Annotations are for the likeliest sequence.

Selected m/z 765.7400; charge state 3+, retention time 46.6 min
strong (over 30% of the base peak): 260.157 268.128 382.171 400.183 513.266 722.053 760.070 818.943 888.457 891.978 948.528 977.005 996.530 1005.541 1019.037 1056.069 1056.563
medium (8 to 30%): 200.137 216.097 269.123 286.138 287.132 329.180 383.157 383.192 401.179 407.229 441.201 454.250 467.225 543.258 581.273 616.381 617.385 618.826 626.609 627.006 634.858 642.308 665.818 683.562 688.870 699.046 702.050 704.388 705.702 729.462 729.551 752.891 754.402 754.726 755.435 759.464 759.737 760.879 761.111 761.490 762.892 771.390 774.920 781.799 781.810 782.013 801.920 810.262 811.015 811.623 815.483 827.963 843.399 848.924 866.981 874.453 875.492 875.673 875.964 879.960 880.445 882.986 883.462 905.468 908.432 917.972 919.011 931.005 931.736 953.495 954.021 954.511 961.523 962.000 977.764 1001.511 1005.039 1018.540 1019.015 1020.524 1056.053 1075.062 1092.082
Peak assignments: 216.10 internal-TN; 260.16 y2; 268.13 b3-18; 269.12 internal-ATN-18; 286.14 b3; 287.13 internal-ATN; 329.18 internal-TNL; 382.17 b4-18; 383.16 b4-17; 400.18 b4; 407.23 y3; 513.27 b5; 616.38 y5-17; 642.31 b6; 759.74 p-18(3+); 760.07 p-17(3+); 818.94 y14-17(2+); 882.99 y15-18(2+); 883.46 y15-17(2+); 888.46 b16(2+); 891.98 y15(2+); 948.53 y16(2+); 996.53 y17-18(2+); 1005.54 y17(2+); 1018.54 b18(2+); 1056.07 y18(2+); 1056.56 y18(2+) 13C; 1075.06 b19(2+)
Peptide candidates:
1. [Acetyl]-AATNLENQLHSAQKNLLFLQ	0.90
Mods: acetylation on the N-terminus
Formula: C101H163N29O32
Error: -1.6 ppm
Backbone bonds with an ion: 9 of 19
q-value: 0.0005
Source protein: Coiled-coil domain-containing protein 92 (Ccdc92, Q8VDN4)
Position in protein: 2-21

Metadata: The sample comes from Mus musculus. Conditions of this sample: material: cerebellum; extract: endogenous peptide extract. Digestion protocol: none (no protease). For these measurements the instrument was timsTOF HT.